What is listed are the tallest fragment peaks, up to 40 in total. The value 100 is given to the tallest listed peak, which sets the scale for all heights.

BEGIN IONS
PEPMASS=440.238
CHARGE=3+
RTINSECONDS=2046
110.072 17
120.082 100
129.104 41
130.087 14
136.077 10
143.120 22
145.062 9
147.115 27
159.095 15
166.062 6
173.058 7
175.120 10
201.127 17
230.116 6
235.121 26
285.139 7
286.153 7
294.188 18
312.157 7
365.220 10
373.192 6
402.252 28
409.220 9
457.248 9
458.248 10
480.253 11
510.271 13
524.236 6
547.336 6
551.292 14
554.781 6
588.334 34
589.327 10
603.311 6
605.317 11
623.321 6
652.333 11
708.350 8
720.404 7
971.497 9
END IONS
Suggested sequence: IPHFTATADAFK (0.99)
Molecular formula: C62H91N15O17
Monoisotopic mass: 1317.6717 Da
Intensity explained: 48%
Backbone bonds with an ion: 9 of 11
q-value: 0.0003
Protein: Protein disulfide-isomerase A5 (PDIA5, Q14554)
Position in protein: 433-444
Measured neutral mass: 1317.692 Da
Cleavage: one end was not made by the enzyme
Peak identities: immonium H (110.072), immonium F (120.082), y1-H2O (129.104), y1-NH3 (130.087), y1 (147.115), y2 (294.188), y3 (365.220), y4 (480.253), y5 (551.292), y10^2 (554.781), y11^2 (603.311), y6 (652.333), y9 (971.497)

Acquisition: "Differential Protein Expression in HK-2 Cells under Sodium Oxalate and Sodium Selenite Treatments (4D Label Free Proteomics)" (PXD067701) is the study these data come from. The material is from Homo sapiens. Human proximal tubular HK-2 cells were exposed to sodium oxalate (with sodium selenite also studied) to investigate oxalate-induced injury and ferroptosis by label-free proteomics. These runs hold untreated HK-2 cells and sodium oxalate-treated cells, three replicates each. Urea lysis, FASP trypsin digestion; nanoLC (EASY nLC 1200, 30 cm C18, 150 min gradient) on Q Exactive HF-X, data-dependent acquisition, HCD top 60. Experimental condition: strain: HK-2; material: cells; treatment: sodium oxalate. The peptides result from digestion with trypsin. Fragmentation type: HCD.